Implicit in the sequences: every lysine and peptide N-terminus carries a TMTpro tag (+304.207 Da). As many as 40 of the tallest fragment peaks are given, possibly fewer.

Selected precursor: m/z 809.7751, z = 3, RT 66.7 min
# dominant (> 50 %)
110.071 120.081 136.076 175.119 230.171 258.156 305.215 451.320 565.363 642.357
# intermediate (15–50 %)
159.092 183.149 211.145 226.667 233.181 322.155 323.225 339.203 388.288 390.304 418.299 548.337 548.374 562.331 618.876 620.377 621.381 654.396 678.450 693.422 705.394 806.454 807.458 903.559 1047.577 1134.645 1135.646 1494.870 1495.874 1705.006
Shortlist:
- AKDAELAWIDGVLDM(ox)R | good
Modifications: oxidation on M15
Molecular formula: C95[13C]14H177N23[15N]4O32S
Calculated monoisotopic mass: 2426.3125 Da
Error: -3.7 ppm
Share of listed intensity explained: 28%
Cleavages seen: 5 of 15
Protein: Cleavage and polyadenylation specificity factor subunit 2 (CPSF2, Q9P2I0)
Residues: 623-638
Peak annotations:
ion	m/z
y(1)	175.119
y(2)	322.155
b(5)^2	562.331
b(6)^2	618.876
b(7)^2	654.396
y(2)-CH4SO	258.156
y(6)-CH4SO	642.357
imm. W	159.092
tag ion	305.215

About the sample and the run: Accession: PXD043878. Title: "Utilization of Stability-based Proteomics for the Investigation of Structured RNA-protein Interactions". The sample derives from Homo sapiens. The sample: strain: LNCaP; material: nuclear lysate. enzyme=trypsin. Peptides were fragmented with HCD and the spectra were recorded on Orbitrap Exploris 480.